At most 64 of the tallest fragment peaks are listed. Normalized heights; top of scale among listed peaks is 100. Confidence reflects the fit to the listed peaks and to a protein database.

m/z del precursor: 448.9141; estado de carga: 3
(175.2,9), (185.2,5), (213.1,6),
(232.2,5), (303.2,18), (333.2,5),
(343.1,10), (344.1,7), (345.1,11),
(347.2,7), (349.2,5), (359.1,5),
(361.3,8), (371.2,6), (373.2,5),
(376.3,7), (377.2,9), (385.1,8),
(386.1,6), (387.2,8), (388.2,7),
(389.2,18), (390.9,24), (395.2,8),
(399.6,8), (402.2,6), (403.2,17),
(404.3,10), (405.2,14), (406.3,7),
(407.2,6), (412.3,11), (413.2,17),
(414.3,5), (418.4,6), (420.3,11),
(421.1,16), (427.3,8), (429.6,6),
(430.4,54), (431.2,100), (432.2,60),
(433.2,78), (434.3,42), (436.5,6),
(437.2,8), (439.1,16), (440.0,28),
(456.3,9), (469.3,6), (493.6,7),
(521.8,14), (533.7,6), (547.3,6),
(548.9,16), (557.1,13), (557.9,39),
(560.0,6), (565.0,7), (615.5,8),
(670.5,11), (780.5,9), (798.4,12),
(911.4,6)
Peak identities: 390.9: b8-18^2 | 303.2: y3 | 439.1: y8^2 | 521.8: b10^2 | 798.4: b8 | 780.5: b8-18 | 175.2: y1 | 456.3: b9^2 | 399.6: b8^2 | 469.3: b5 | 911.4: b9 | 547.3: y5 | 213.1: b2 | 185.2: a2 | 349.2: b7^2 | 232.2: y2
Ranked matches:
1. LVQGALDTLMAGR 99%
PTMs: none
Error: -2.0 ppm
Matched intensity: 17%
Precursor neutral mass: 1343.720 Da

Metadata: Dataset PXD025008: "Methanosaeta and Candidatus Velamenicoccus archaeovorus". Sample details: run type: fraction series; organism: Methanosaeta and Candidatus Velamenicoccus archaeovorus (enrichment culture); material: cells; medium: methanogenic medium with limonene as carbon source; extract: 10 000 S pellet (10kS cells); fraction: gel slice 01. Protease for the digest: trypsin. Mass spectrometer: LTQ Orbitrap Velos. Fragmentation method: CID. Fragments were measured at unit resolution, so match them within 0.5 m/z.